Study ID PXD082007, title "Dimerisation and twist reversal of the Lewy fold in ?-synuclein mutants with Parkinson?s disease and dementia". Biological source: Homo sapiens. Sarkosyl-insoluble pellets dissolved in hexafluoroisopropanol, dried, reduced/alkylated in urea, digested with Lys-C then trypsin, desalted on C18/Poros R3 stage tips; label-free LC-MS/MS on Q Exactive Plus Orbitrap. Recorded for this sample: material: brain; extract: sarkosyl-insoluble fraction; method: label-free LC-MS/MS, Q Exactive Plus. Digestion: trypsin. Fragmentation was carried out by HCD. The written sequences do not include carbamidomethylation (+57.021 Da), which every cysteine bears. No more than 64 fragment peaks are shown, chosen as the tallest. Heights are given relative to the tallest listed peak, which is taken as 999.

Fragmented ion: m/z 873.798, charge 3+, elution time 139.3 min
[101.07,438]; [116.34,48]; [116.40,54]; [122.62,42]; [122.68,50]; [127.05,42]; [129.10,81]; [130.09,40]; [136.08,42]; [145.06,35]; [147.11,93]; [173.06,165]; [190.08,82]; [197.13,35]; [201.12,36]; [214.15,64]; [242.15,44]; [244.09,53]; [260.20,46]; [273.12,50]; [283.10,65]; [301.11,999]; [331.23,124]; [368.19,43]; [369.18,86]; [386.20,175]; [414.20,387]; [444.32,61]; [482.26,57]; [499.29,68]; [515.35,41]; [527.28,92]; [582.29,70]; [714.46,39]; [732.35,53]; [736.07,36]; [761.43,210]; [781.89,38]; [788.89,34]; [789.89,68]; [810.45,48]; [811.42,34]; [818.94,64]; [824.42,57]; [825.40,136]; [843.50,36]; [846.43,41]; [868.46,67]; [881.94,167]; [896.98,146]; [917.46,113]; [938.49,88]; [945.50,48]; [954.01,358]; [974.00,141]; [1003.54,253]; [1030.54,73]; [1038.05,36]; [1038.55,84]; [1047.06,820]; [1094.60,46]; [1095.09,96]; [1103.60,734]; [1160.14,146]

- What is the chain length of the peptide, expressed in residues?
  25 residues in total.

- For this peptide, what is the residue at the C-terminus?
  Lysine (K).

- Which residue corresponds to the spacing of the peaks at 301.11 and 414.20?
  Spacing 113.09 -> leucine or isoleucine (L/I), residue mass 113.08.

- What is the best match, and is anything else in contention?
  GDQILSVNGVDLRNASHEQAAIALK - 0.99

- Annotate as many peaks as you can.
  {"imm Q": 101.07, "y1-H2O+": 129.10, "y1-NH3+": 130.09, "a2+": 145.06, "y1+": 147.11, "b2+": 173.06, "int LS": 201.12, "int QI-CO": 214.15, "int QI": 242.15, "int DQ": 244.09, "y2+": 260.20, "a3+": 273.12, "b3-H2O+": 283.10, "b3+": 301.11, "y3+": 331.23, "a4+": 386.20, "b4+": 414.20, "y4+": 444.32, "y9-NH3++": 482.26, "a5+": 499.29, "y5+": 515.35, "b5+": 527.28, "y7+": 714.46, "y14++": 761.43, "b16-H2O++": 811.42, "y15++": 818.94, "y8+": 843.50, "y17++": 896.98, "y18-NH3++": 945.50, "y18++": 954.01, "y19++": 1003.54, "y20-H2O++": 1038.05, "y20-NH3++": 1038.55, "y20++": 1047.06, "y21-H2O++": 1094.60, "y21-NH3++": 1095.09, "y21++": 1103.60, "y22++": 1160.14}

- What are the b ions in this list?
  b2, b3, b4 and b5.

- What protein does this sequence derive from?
  Disks large homolog 4 (DLG4, P78352), residues 356 to 380.

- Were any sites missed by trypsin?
  Cleavage was missed after R13, for a total of 1.

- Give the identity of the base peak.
  mz=301.11; ion=b3+; description=the first 3 residues (GDQ), charge 1+